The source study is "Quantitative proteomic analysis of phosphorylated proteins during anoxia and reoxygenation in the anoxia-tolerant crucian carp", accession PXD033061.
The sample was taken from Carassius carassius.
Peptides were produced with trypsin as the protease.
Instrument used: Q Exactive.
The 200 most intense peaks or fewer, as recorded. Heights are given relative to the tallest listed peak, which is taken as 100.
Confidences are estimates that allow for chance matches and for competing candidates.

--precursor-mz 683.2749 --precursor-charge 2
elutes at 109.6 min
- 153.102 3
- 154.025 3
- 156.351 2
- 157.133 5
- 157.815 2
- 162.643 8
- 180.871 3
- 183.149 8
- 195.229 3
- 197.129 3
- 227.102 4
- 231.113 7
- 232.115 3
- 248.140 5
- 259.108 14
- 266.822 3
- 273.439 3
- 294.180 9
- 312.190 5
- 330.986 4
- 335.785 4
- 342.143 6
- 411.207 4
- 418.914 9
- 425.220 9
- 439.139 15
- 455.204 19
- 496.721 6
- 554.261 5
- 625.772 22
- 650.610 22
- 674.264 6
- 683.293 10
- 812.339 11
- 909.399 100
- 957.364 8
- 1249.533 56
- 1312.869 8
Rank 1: QFT(ph)PEEEMFK
Match confidence: very high, 99%
PTMs: phosphorylation on T3
Monoisotopic mass: 1364.5360 Da
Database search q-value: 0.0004
Fragment matches: 294.180 is y2 | 425.220 is y3 | 554.261 is y4 | 812.339 is y6 | 909.399 is y7 | 455.204 is y7^2 | 496.721 is y8-H3PO4^2 | 259.108 is b2-NH3 | 439.139 is b3-H2O | 248.140 is a2 | 674.264 is p-H2O^2 | 227.102 is int(PE)